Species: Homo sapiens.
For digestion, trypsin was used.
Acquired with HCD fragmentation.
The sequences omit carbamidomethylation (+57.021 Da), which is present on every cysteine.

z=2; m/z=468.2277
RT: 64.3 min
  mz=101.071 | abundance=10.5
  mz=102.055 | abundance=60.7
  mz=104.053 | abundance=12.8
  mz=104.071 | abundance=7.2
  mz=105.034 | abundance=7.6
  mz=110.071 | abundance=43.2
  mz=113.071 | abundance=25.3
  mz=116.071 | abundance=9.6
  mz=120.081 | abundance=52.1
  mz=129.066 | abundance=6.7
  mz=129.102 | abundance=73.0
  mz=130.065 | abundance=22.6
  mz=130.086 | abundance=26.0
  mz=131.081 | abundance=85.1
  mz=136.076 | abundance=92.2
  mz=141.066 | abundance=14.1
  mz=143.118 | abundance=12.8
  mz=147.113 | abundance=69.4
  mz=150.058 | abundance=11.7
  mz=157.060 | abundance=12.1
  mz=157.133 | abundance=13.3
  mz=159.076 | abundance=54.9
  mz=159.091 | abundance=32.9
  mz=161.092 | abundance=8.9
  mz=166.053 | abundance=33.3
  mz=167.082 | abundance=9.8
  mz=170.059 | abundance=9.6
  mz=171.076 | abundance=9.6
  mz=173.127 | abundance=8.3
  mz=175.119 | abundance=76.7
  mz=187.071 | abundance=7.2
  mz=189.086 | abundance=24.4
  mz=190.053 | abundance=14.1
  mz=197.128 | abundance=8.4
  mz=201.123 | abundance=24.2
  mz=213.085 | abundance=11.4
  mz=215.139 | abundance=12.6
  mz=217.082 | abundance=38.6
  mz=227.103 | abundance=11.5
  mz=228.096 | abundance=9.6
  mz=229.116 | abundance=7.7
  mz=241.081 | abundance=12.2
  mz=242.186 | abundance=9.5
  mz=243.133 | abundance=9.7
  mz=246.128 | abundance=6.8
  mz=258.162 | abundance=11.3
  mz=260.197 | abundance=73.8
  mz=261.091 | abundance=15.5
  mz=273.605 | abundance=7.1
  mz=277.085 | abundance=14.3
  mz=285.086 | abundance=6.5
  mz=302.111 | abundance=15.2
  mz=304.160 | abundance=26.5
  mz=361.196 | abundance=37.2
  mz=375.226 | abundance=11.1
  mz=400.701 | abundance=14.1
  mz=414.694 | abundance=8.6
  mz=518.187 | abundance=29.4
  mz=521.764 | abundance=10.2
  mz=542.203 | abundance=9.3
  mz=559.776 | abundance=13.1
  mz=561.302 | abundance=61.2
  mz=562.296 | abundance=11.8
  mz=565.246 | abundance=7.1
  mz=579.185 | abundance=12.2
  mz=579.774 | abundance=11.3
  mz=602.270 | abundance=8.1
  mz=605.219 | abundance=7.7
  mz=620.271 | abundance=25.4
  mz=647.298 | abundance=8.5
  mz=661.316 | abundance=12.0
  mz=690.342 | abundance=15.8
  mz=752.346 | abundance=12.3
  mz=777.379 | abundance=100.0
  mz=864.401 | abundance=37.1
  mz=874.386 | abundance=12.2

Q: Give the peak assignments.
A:
E immonium 102.055
y1-18 129.102
y1-17 130.086
a2 131.081
b2-18 141.066
y1 147.113
b2 159.076
W immonium 159.091
b3-18 228.096
y2-18 242.186
y2 260.197
y3 375.226
SEWD internal 518.187
y4 561.302
y5 690.342
y6 777.379
y7 864.401

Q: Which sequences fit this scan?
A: ASSEWDIK [99%]

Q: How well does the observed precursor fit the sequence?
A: The calculated m/z equals 468.2271; accordingly, the error equals +1.3 ppm.

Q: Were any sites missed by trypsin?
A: None present.

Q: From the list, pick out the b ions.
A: b2.